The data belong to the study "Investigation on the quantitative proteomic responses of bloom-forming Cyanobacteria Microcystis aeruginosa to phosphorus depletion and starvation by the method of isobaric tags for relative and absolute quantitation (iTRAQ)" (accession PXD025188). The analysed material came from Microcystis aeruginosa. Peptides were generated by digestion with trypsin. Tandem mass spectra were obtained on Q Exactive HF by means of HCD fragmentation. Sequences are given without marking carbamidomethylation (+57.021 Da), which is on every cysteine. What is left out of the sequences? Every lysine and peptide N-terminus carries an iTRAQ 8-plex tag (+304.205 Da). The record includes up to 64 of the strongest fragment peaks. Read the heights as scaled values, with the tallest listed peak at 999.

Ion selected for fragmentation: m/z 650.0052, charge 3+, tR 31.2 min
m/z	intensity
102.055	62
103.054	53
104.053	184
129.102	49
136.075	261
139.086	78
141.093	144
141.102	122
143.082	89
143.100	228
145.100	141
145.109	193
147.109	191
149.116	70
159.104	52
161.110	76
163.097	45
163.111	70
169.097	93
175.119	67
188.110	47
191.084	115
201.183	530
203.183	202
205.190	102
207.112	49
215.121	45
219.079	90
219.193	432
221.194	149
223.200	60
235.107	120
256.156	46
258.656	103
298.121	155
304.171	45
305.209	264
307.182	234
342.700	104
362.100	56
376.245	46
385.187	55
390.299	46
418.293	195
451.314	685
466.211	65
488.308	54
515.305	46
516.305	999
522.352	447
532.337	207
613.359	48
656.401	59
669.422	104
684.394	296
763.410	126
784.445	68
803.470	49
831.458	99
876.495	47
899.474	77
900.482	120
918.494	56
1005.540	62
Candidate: PNPAFSMDDFAK (confidence 0.99)
PTMs: only the fixed ones | Monoisotopic mass: 1947.0022 Da | Matched intensity: 40% | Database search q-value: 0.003 | Protein match: Nucleic acid-binding protein (nbp1, B0JPE8) | Protein's organism: Microcystis aeruginosa | Order not fixed by the main ion series: P1-N2
Assignments: immonium M (104.053) | cleaved tag (305.209) | internal MDD (362.100) | y1 (451.314) | a2 (488.308) | b2 (516.305) | y2 (522.352) | b3 (613.359) | a4 (656.401) | y3 (669.422) | b4 (684.394) | y4 (784.445) | a5 (803.470) | b5 (831.458) | y5 (899.474) | b6-H2O (900.482) | b6 (918.494)